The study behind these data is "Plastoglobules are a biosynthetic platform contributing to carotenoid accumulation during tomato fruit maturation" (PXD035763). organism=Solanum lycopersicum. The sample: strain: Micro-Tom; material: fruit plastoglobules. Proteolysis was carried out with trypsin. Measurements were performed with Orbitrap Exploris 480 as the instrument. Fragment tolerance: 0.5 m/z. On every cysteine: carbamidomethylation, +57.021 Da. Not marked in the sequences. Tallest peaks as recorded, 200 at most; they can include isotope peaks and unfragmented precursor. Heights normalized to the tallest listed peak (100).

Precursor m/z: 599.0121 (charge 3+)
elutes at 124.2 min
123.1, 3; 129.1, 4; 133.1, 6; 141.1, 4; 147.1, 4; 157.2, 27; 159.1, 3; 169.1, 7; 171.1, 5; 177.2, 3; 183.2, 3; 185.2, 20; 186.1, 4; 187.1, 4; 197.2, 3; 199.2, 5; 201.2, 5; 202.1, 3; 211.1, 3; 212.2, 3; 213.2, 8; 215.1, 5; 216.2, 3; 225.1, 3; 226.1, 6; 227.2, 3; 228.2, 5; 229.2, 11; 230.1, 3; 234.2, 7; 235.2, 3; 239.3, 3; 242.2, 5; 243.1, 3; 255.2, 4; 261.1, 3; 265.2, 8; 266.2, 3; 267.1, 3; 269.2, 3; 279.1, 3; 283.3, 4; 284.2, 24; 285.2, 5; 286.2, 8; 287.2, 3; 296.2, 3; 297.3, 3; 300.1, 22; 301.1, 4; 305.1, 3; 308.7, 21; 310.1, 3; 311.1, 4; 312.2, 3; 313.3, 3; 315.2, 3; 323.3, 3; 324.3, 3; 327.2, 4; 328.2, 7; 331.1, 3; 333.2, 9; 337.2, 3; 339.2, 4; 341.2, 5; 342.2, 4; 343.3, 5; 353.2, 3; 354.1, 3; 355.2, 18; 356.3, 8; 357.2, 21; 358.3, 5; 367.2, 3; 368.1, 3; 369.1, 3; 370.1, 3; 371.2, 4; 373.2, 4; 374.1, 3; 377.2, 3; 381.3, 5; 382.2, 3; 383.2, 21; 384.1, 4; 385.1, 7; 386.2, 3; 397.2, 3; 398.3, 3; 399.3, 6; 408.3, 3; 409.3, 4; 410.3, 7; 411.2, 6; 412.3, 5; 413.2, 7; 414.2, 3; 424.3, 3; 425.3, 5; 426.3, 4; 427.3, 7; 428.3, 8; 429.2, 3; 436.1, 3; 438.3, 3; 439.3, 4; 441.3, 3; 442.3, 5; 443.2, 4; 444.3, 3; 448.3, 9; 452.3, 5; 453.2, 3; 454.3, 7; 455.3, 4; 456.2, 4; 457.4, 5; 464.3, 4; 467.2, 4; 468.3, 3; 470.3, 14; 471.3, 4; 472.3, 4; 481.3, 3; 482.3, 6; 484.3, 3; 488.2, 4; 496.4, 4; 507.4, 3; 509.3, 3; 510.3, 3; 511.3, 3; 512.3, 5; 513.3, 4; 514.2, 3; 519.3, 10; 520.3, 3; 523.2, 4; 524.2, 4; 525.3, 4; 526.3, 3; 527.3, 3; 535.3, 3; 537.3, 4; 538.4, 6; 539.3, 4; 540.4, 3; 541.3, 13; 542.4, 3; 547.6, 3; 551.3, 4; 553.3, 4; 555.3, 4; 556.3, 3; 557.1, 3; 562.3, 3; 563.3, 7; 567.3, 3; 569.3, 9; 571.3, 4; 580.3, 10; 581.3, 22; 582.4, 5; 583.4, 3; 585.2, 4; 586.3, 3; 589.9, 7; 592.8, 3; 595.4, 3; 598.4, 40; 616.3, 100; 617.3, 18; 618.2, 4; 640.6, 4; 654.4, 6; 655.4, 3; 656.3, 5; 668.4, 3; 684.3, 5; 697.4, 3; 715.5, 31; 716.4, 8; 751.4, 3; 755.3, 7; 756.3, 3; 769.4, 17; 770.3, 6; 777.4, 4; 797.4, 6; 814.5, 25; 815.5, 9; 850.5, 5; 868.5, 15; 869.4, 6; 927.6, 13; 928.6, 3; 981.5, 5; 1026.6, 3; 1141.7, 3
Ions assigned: 147.1 = y1+ +K | 234.2 = y2+ +S | 333.2 = y3+ +V | 448.3 = y4+ +D | 519.3 = y5+ +A | 616.3 = y6+ +P | 308.7 = y6++ | 715.5 = y7+ +V | 814.5 = y8+ +V | 927.6 = y9+ +L | 1026.6 = y10+ +V | 1141.7 = y11+ +D | 185.2 = b2+ +AL | 300.1 = b3+ +D | 470.3 = b5+ +LG | 541.3 = b6+ +A | 769.4 = b8+ +LD | 868.5 = b9+ +V | 581.3 = b12-H2O++ | 157.2 = a2+ | 471.3 = b5+ 13C | 520.3 = y5+ 13C | 542.4 = b6+ 13C | 617.3 = y6+ 13C | 716.4 = y7+ 13C | 770.3 = b8+ 13C | 815.5 = y8+ 13C | 869.4 = b9+ 13C | 928.6 = y9+ 13C
Call: ALDLGALDVLVVPADVSK (near certain)
Mods: none | Elemental formula: C81H139N19O26 | Calculated monoisotopic mass: 1794.0139 Da | Precursor mass error: +0.3 ppm | Cleavages seen: 15 of 17 | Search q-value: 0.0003 | Protein: Uncharacterized protein (LOC101262295, A0A3Q7FMU9) | Residues: 94-111 | Neutral mass: 1794.014 Da